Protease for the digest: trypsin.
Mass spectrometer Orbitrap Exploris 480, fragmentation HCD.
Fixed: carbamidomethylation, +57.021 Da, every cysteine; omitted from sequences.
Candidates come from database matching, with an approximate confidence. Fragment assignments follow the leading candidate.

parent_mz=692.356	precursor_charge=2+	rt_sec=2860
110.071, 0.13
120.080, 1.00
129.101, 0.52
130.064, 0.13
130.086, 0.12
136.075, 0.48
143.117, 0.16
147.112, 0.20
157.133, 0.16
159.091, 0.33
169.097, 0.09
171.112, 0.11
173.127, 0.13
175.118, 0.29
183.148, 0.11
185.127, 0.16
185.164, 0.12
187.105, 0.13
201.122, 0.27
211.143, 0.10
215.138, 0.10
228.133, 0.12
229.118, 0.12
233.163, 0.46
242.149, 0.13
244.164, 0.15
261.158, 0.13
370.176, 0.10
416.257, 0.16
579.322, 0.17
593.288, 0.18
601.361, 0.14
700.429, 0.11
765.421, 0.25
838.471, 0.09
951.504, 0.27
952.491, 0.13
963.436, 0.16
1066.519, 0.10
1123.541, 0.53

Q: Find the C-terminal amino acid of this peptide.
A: Arginine [R].

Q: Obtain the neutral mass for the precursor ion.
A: 1382.697 Da, calculated as (m/z − 1.00728) × 2.

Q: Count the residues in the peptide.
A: 12 residues long.

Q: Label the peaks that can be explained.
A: 120.080 immonium F, 1123.541 y10, 136.075 immonium Y, 233.163 a2, 159.091 immonium W, 175.118 y1, 951.504 y8, 765.421 y7, 579.322 y5, 416.257 y4, 185.127 internal IA, 143.117 internal LG-CO, 157.133 internal IA-CO, 261.158 b2, 187.105 internal SV, 242.149 internal GIA, 171.112 internal LG, 1066.519 y9, 169.097 internal SV-H2O

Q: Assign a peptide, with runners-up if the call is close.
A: FLGDWSVYGIAR (confidence 0.99)

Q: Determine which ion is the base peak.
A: m/z: 120.080 | Ion: immonium F | Description: the immonium ion of phenylalanine

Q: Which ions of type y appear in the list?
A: y1, y4, y5, y7, y8, y9 and y10.

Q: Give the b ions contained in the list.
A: b2.

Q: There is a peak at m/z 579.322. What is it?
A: The ion observed at m/z 579.322 is y5. It represents the last 5 residues (YGIAR), charge 1+.